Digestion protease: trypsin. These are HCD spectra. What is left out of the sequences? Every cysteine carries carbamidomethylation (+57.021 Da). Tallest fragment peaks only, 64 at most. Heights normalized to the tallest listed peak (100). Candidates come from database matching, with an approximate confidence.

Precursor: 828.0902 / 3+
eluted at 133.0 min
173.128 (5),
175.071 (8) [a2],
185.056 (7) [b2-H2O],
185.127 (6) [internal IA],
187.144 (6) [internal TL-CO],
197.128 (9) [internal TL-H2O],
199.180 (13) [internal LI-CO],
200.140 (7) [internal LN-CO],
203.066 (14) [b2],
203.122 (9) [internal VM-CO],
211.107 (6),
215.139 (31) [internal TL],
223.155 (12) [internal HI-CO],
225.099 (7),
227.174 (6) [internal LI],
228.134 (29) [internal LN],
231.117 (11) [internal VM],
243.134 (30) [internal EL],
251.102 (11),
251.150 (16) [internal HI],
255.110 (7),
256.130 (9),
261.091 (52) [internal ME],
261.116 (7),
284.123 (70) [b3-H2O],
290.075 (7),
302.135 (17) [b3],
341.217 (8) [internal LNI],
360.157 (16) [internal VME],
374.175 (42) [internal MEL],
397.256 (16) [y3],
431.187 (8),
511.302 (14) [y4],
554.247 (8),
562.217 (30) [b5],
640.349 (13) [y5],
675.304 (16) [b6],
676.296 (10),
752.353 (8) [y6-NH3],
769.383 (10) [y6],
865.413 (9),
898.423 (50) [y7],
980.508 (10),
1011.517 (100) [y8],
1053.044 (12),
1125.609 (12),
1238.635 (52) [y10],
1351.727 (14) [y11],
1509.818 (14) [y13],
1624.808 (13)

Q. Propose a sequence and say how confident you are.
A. N[+0.9840]SVMELIANGTLNILEEENHIK - 99%

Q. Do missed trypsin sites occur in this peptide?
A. The peptide contains none.

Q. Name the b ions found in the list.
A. b2, b3, b5 and b6.